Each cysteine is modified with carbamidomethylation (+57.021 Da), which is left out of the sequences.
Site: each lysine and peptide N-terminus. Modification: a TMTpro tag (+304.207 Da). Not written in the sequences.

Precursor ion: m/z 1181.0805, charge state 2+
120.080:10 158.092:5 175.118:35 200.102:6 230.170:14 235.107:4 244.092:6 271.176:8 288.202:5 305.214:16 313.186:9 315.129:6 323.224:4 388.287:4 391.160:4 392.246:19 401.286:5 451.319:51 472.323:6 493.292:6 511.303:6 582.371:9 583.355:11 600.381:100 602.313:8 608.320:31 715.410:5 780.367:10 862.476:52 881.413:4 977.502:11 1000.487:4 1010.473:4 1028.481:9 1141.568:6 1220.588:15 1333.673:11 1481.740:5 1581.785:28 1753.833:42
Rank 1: STN(+0.98)GDTFLGGEDFDQALLR, 99%
Intensity explained: 82%
Bonds covered: 15 of 18
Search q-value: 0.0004
Organism: Mus musculus
Precursor neutral mass: 2360.146 Da
Stretches of unproven order: G4-D5, G9-E11
Peaks accounted for: 120.080 is immonium F, 158.092 is y(1)-NH3, 175.118 is y(1), 200.102 is internal QA, 244.092 is internal DQ, 271.176 is y(2)-NH3, 288.202 is y(2), 305.214 is intact tag, 313.186 is internal QAL, 315.129 is internal DQA, 391.160 is internal FDQ, 392.246 is b(1), 401.286 is y(3), 472.323 is y(4), 493.292 is b(2), 583.355 is y(5)-NH3, 600.381 is y(5), 608.320 is b(3), 715.410 is y(6), 780.367 is b(5), 862.476 is y(7), 881.413 is b(6), 977.502 is y(8), 1000.487 is a(7), 1010.473 is b(7)-H2O, 1028.481 is b(7), 1141.568 is b(8), 1220.588 is y(11), 1333.673 is y(12), 1581.785 is y(14), 1753.833 is y(16)

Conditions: Species of origin: Mus musculus. Conditions of this sample: material: chondrocytes; extract: total protein (unenriched); fraction: 03. Digestion protease: trypsin. The mass spectrometer was Orbitrap Fusion Lumos.